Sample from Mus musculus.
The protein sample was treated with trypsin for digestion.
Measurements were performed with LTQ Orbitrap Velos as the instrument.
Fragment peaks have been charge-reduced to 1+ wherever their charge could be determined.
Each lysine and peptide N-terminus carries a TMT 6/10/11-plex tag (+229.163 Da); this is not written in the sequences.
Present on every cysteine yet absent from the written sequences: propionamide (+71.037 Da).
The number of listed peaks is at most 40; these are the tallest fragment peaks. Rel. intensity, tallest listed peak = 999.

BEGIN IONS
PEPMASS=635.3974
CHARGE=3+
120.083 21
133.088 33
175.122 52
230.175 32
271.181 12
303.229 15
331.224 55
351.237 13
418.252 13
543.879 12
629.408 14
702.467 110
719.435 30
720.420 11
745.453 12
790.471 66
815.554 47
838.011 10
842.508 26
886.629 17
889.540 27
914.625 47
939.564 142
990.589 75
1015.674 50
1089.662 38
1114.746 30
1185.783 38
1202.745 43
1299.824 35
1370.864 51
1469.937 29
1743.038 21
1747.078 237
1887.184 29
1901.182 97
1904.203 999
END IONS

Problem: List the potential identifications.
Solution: KDIVTVANAVFLR
ID confidence: almost certain, 99%
Other possibilities: nothing close

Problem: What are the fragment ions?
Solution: 120.08: F immonium, 175.12: y1, 230.18: tag ion, 271.18: y2-NH3, 418.25: y3-NH3, 629.41: parent-H2O^3, 702.47: b2, 719.44: y6, 790.47: y7, 815.55: b3, 886.63: a4, 889.54: y8, 914.63: b4, 990.59: y9, 1015.67: b5, 1089.66: y10, 1114.75: b6, 1185.78: b7, 1202.75: y11, 1299.82: b8, 1370.86: b9, 1469.94: b10, 1904.20: parent

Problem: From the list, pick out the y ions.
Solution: y1, y6, y7, y8, y9, y10 and y11.

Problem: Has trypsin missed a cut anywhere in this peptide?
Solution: 1 missed, following K1.

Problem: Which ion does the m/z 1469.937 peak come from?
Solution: Peak at m/z 1469.937, assigned b10: the first 10 residues (KDIVTVANAV), charge 1+.

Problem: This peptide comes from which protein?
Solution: Glia-derived nexin (Serpine2, Q07235), residues 105 to 117.